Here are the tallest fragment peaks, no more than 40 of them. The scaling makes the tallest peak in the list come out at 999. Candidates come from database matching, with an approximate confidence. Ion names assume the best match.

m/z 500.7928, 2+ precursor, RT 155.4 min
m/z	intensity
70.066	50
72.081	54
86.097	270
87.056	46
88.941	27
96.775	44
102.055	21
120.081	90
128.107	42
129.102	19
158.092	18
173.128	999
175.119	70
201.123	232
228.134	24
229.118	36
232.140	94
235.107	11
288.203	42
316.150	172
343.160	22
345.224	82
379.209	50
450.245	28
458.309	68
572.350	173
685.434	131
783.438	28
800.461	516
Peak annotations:
86.097: immonium L/I
87.056: immonium N
158.092: y1-NH3+
173.128: a2+
175.119: y1+
201.123: b2+
228.134: internal-LN
229.118: internal-ID
232.140: y2+
316.150: b3+
343.160: internal-DLN
345.224: y3+
458.309: y4+
572.350: y5+
685.434: y6+
783.438: y7-NH3+
800.461: y7+
Candidate: SIDLNLLGR
Reliability: very high
Chemical formula: C43H77N13O14; Monoisotopic mass: 999.5713 Da; Explained intensity: 86%; Backbone bonds with an ion: 7 of 8; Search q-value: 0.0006; Observed mass: 999.571 Da; Termini: one end was not made by the enzyme

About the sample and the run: Sample conditions: organism: Synechococcus; treatment: cyanophage infection. The sample was digested using trypsin. MS2 spectra: HCD, acquired on Q Exactive.